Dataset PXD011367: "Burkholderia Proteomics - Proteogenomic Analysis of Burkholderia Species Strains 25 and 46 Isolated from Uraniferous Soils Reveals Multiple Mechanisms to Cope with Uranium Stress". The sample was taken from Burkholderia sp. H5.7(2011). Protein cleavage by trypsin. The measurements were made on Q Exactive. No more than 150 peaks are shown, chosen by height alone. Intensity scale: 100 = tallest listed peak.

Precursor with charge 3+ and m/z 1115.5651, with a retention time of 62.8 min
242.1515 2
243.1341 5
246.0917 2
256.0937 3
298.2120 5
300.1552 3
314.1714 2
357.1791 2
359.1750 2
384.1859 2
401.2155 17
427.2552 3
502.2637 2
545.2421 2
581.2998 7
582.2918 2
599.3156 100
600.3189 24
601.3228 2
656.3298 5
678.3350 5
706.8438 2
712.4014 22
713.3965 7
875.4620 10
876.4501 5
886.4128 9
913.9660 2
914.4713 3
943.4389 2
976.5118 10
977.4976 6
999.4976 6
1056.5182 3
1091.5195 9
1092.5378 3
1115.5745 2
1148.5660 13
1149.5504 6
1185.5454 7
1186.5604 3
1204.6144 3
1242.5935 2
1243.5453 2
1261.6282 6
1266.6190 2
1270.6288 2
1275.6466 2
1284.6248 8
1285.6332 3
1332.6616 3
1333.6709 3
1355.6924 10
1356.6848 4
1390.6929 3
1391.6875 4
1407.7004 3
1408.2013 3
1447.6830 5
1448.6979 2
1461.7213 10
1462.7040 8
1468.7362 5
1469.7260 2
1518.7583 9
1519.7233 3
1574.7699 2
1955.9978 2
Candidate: LALEGDTGELGEVAIMNLADALD(cam)TYIPTPER, 50% / LALEGDTGELGEVAIMNLAD(cam)ALDTYIPTPER, 15% / LALEGDTGELGEVAIM(cam)NLADALDTYIPTPER, 5%
Peak labels, taking the likeliest candidate:
ion	m/z
y5	599.3156
y5 M+1	600.3189
y6	712.4014
y3	401.2155
y9	1148.5660
b14	1355.6924
y7	875.4620
y8	976.5118
y13	1518.7583
b9	886.4128
b13	1284.6248
b6-H2O	581.2998
b12	1185.5454
y10	1261.6282
b10	999.4976
b15	1468.7362
y12	1447.6830
b3	298.2120
int. LE	243.1341
b14 M+1	1356.6848
y11	1332.6616
y5++	300.1552
y11 M+1	1333.6709
b13 M+1	1285.6332
b11	1056.5182
b4	427.2552
int. MN	246.0917
y5 M+2	601.3228
y5-NH3	582.2918
int. IMN	359.1750
int. ALD(cam)	357.1791
b13-H2O	1266.6190
y4	502.2637
y12 M+1	1448.6979
y3-NH3	384.1859
int. ALE	314.1714